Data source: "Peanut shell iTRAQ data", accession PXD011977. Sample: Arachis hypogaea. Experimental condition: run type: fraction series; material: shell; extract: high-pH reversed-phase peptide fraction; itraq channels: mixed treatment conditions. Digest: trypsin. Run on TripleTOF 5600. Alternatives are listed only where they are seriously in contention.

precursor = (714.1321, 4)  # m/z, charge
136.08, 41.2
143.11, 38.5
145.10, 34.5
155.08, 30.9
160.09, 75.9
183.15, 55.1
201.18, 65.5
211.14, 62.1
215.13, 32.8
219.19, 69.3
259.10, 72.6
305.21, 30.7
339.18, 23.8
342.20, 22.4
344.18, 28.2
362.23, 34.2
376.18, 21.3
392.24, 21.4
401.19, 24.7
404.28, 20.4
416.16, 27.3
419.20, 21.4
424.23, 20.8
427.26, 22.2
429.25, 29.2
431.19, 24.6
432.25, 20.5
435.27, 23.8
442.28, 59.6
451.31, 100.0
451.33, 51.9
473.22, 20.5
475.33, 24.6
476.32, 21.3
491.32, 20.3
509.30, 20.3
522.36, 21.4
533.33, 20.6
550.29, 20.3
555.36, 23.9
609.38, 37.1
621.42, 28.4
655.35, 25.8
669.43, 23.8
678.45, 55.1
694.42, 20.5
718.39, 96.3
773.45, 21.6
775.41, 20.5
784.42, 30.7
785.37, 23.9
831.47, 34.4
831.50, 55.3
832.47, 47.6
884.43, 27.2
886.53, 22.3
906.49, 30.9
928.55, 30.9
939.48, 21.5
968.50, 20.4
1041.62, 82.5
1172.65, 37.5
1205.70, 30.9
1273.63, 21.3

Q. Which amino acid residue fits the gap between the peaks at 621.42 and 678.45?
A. It works out to 57.03, which fits glycine (G) (residue mass 57.02).

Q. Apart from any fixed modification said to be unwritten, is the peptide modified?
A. Yes, the peptide is modified: an iTRAQ 8-plex tag on the N-terminus and an iTRAQ 8-plex tag on K21.

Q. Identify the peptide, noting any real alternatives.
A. (+304.21)-GINELPLMMLMTPGMELGGLK(+304.21) 0.99

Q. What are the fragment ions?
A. 362.23 b1 | 451.33 y1 | 475.33 b2 | 621.42 y3 | 678.45 y4 | 718.39 b4 | 831.50 b5 | 832.47 y13-H2O(2+) | 928.55 b6 | 1041.62 b7 | 1172.65 b8 | 1205.70 y9